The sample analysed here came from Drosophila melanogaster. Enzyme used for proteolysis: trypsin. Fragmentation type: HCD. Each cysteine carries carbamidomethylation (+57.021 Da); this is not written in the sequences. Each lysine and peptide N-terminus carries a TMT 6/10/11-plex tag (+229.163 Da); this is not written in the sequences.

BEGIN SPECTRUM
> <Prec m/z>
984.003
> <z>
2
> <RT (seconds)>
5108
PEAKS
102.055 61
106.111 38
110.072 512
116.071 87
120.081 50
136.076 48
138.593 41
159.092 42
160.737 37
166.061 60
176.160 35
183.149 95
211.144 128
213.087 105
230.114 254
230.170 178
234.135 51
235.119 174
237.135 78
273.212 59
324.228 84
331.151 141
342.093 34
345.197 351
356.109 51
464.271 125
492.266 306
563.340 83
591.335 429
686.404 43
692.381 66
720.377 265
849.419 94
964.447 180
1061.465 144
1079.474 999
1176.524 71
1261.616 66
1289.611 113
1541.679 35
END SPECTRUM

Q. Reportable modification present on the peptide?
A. None.

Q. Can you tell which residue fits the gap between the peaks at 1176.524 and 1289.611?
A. Gap: 113.087 | Match: leucine or isoleucine (L/I) | Residue mass: 113.084

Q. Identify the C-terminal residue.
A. Asparagine (N)

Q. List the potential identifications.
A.
1. DFVEEDDPLLVVHPN, very high

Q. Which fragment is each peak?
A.
ion	m/z
imm. E	102.055
imm. H	110.072
imm. F	120.081
PL-CO internal	183.149
PL internal	211.144
y2-NH3	213.087
y2	230.114
whole tag	230.170
HP internal	235.119
VH internal	237.135
PLL internal	324.228
b1	345.197
a2	464.271
b2	492.266
a3	563.340
b3	591.335
a4	692.381
b4	720.377
b5	849.419
b6	964.447
b7-H2O	1061.465
b7	1079.474
b8	1176.524
a9	1261.616
b9	1289.611

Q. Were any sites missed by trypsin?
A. None.